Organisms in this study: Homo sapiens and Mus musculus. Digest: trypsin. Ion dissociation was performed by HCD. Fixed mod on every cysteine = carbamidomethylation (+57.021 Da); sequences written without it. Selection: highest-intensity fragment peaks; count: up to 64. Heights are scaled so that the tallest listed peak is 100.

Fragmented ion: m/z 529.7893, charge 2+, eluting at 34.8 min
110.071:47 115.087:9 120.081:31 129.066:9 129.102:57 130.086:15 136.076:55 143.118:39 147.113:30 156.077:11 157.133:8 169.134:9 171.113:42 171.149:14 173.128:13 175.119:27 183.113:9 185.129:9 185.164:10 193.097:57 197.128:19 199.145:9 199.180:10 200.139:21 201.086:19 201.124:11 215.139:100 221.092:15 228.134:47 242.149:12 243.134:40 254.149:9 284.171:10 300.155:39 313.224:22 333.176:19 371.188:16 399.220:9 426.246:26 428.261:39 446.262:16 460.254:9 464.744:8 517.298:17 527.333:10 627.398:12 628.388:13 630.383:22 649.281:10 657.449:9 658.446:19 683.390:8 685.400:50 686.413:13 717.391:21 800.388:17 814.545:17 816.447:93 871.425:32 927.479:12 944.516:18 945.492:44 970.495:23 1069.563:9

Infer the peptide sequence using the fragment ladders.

Since the precursor at m/z 529.7893 has charge 2+, its neutral mass is 1057.564 Da.

Start at 19.018 (water plus a proton) and follow the y series from the C-terminus:
y1 147.113: +128.095 = K
y ion 333.176: +186.063 = a mass that would fit W, or A + D, or E + G
y ion 446.262: +113.086 = L/I
y ion 517.298: +71.036 = A
y ion 630.383: +113.085 = L/I
y ion 816.447: +186.064 = a mass that would fit W, or A + D, or E + G
y ion 945.492: +129.045 = E
Spacing between the final y ion and MH+: 113.08 = L/I

In the b series, reading runs from the N-terminus and begins at a proton (1.007):
b2 243.134: +242.127 = a mass that would fit E + L/I, or K + N
b3 300.155: +57.021 = G

The complement of y 630.383 lies 129.04 from b 300.155: E

That gives LEGELAL<186.063>K; these steps do not settle the rest. L is written for L/I.

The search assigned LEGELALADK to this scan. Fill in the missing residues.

Gap 186.063 -> AD (186.064)
Its calculated mass is 1057.566 Da, and the precursor gives 1057.564.

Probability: 99%
Interpreted peaks: 129.10: y1-18, 130.09: y1-17, 147.11: y1, 215.14: a2, 243.13: b2, 300.16: b3, 333.18: y3, 446.26: y4, 517.30: y5, 630.38: y6, 816.45: y8, 927.48: y9-18, 945.49: y9
Another precursor seems to contribute: GYAEVVVASENSVHK, 3+, precursor 530.27. Ions: 221.09: b2, 284.17: y2, 800.39: y7, 871.43: y8, 970.50: y9, 1069.56: y10